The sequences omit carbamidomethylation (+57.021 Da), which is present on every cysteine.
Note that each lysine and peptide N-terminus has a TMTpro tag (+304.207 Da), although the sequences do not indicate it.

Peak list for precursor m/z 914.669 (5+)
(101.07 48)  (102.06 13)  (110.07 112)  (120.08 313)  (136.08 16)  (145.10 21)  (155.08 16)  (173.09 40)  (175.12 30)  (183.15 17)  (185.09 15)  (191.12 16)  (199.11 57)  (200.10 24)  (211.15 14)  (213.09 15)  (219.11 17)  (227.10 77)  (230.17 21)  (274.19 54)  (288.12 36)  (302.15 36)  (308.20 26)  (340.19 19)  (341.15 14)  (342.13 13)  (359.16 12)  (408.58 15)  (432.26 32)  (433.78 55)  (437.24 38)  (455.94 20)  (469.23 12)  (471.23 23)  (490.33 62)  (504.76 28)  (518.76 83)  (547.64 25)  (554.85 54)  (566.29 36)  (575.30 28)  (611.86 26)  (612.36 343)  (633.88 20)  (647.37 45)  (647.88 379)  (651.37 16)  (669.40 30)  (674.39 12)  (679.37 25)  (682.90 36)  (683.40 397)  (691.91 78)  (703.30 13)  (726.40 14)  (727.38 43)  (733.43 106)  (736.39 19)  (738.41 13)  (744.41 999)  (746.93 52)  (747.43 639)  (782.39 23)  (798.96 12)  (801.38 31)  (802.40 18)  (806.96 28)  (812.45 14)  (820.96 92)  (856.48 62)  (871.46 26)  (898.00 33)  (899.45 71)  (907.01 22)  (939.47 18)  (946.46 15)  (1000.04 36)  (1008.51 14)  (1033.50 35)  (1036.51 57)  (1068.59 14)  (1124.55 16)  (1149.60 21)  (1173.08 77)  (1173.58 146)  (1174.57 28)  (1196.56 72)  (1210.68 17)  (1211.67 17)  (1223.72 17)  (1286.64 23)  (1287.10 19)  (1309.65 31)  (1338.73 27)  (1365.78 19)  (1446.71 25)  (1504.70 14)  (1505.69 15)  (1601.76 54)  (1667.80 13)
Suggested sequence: KEIEDAAQFATADPEPPLEELGYHIYSSDPPFEVR
Est. probability: 99%
Modifications: only the fixed ones
Molecular formula: C195[13C]14H312N44[15N]4O66
Calculated monoisotopic mass: 4568.2884 Da
Explained intensity: 79%
Source protein: Pyruvate dehydrogenase E1 component subunit alpha, somatic form, mitochondrial (Pdha1, P35486)
Residues: 344-378
Species: Mus musculus
Residues whose order the peaks leave open: K1-E2, A12-D13, P14-E15, P17-Y23, S28-D29, P30-E33
Annotation: imm(Q) (101.07), imm(E) (102.06), imm(H) (110.07), imm(F) (120.08), imm(Y) (136.08), int AT-CO (145.10), int AT-H2O (155.08), int AT (173.09), y1 (175.12), int PL-CO (183.15), int DP-CO (185.09), int FA-CO (191.12), int PE-CO (199.11), int AQ (200.10), int PL (211.15), int DP (213.09), int FA (219.11), int PE (227.10), y2 (274.19), int TAD (288.12), int PPL (308.20), int PLE (340.19), int DPE (342.13), int ATAD (359.16), b2++ (433.78), int EPPL (437.24), int PLEE (469.23), b3++ (490.33), b4++ (554.85), int PPLEE (566.29), b5++ (612.36), b6++ (647.88), b7-H2O++ (674.39), int PPLEEL (679.37), b7++ (683.40), y6-H2O (726.40), y6-NH3 (727.38), y6 (744.41), b8++ (747.43), y20+++ (782.39), b9-NH3++ (812.45), b9++ (820.96), b10++ (856.48), b11-H2O++ (898.00), b11++ (907.01), y8 (946.46), b13++ (1000.04), y9 (1033.50), y19++ (1124.55), y20++ (1173.08), y20++ isotope (1173.58), y10 (1196.56), b5 (1223.72), y11 (1309.65), b7 (1365.78), y12 (1446.71)

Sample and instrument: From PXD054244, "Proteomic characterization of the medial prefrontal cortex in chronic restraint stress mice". Origin (species): Mus musculus. Sample details: material: medial prefrontal cortex. The peptides come from proteins digested with trypsin. The data come from Orbitrap Fusion Lumos.